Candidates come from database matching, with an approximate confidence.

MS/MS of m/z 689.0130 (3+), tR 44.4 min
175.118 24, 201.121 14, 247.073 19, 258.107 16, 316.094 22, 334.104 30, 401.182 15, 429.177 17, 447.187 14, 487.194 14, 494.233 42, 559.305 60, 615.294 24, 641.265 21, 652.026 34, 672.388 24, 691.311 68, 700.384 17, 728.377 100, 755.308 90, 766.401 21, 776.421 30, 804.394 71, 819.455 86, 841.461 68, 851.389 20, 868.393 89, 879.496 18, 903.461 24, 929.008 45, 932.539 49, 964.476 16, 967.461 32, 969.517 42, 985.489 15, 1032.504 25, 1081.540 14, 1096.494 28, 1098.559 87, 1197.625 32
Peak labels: 175.118 is y1 +R, 494.233 is y4 +GFD, 641.265 is y5 +M[+15.9949], 755.308 is y6 +N, 868.393 is y7 +I, 967.461 is y8 +V, 1096.494 is y9 +E, 615.294 is b5, 728.377 is b6 +I, 841.461 is b7 +L, 969.517 is b8 +Q, 1098.559 is b9 +E, 1197.625 is b10 +V, 691.311 is y6-64, 804.394 is y7-64, 903.461 is y8-64, 1032.504 is y9-64, 1081.540 is b9-17, 700.384 is a6, 258.107 is internal QE
Matches: {"KIDEEILQEVINM[+15.9949]GFDR": "high, 99%"}
Cleavages seen: 10 of 16
Observed mass: 2064.017 Da
Order not shown by the fragments: K1-E5, G14-D16

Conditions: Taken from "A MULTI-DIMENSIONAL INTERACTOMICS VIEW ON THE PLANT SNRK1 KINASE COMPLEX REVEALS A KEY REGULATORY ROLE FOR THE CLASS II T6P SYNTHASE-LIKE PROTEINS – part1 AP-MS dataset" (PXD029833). The sample is from Arabidopsis thaliana. The digestion used trypsin.